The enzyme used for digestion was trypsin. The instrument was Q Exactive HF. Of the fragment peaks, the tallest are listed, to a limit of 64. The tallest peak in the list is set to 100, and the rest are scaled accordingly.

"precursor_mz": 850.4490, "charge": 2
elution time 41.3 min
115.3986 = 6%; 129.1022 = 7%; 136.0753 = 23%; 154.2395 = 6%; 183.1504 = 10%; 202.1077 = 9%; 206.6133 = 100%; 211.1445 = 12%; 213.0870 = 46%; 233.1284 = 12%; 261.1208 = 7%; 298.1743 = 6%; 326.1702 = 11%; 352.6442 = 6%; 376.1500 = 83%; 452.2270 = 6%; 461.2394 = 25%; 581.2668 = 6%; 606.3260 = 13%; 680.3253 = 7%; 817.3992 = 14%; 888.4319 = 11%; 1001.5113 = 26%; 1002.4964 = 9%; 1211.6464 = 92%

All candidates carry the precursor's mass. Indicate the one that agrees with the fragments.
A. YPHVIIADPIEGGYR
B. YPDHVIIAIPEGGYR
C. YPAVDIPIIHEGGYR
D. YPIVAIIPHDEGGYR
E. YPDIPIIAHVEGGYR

Pick E, YPDIPIIAHVEGGYR. Matched b and y ions per candidate: 3 for A, 4 for B, 3 for C, 3 for D and 10 for E.

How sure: 0.99
Peak identities: 136.0753 imm(Y), 183.1504 int. IP-CO, 211.1445 int. IP, 213.0870 int. PD, 233.1284 a2, 261.1208 b2, 326.1702 int. PDI, 376.1500 b3, 452.2270 y4, 581.2668 y5, 606.3260 y11 2+, 680.3253 y6, 817.3992 y7, 888.4319 y8, 1001.5113 y9, 1211.6464 y11